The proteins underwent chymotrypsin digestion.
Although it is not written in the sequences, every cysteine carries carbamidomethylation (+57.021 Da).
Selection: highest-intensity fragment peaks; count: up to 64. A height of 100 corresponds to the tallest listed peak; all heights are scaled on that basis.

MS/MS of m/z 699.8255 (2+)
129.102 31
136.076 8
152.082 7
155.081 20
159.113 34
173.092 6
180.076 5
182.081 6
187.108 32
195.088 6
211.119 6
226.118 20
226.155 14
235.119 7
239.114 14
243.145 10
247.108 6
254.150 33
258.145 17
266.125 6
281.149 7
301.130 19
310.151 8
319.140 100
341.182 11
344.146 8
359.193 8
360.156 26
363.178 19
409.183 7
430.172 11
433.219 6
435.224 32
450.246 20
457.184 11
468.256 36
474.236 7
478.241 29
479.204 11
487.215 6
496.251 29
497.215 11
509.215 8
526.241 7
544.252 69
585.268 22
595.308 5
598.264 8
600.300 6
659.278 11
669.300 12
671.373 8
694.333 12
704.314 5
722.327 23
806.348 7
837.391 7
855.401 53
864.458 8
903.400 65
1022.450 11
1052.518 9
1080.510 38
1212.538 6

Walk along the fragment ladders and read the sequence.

For the precursor at m/z 699.8255 in charge state 2+, the neutral mass is 1397.636 Da.

y ladder as read from the C-terminus, with water plus a proton (19.018) as the base:
y1 182.081: +163.063 = Y
y2 319.140: +137.059 = H
y4 544.252: +225.112 = a gap, perhaps P + Q
y5 659.278: +115.026 = D
y6 806.348: +147.070 = F
y7 903.400: +97.052 = P
y(n) 1212.538: +309.138 = an unresolved gap
Subtract the last y ion from the whole peptide (MH+): 186.11 = a gap, perhaps S + V

The b series goes from the N-terminus, and its starting value is a proton (1.007):
b2 187.108: +186.101 = a gap, perhaps S + V
b3 258.145: +71.037 = A
b4 359.193: +101.048 = T
b5 496.251: +137.058 = H
b(n) 855.401: +359.150 = an unresolved gap
b(n) 1080.510: +225.109 = a gap, perhaps P + Q
The gap from the last b ion to the whole peptide (MH+, less water) is 300.12, which corresponds to a gap, perhaps H + Y, or N + W

Together the steps give <gap 186.101>ATHPFD<gap 225.109>HY, with each open stretch written as its mass.

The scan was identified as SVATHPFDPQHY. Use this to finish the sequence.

186.101 Da is SV, whose residues add up to 186.100.
225.109 Da is PQ, whose residues add up to 225.111.
The peptide's calculated mass is 1397.636 Da.

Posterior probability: 0.99
Fragment matches:
319.140,y2+
544.252,y4+
903.400,y7+
855.401,b8+
1080.510,b10+
468.256,a5+
159.113,a2+
187.108,b2+
496.251,b5+
478.241,b5-H2O+
360.156,int(PFD)
722.327,int(PFDPQH)
585.268,int(PFDPQ)
155.081,int(AT-H2O)
226.118,int(PQ)
301.130,y2-H2O+
363.178,int(PQH)
258.145,b3+
239.114,int(TH)
430.172,y3-NH3+
659.278,y5+
1022.450,y8-H2O+
497.215,int(HPFD)
341.182,b4-H2O+
1052.518,a10+
310.151,int(ATH)
136.076,immonium Y
598.264,y10-NH3++
359.193,b4+
806.348,y6+
837.391,b8-H2O+
235.119,int(HP)
526.241,y4-H2O+
211.119,int(TH-CO)
182.081,y1+
173.092,int(AT)
266.125,int(QH)
1212.538,y10+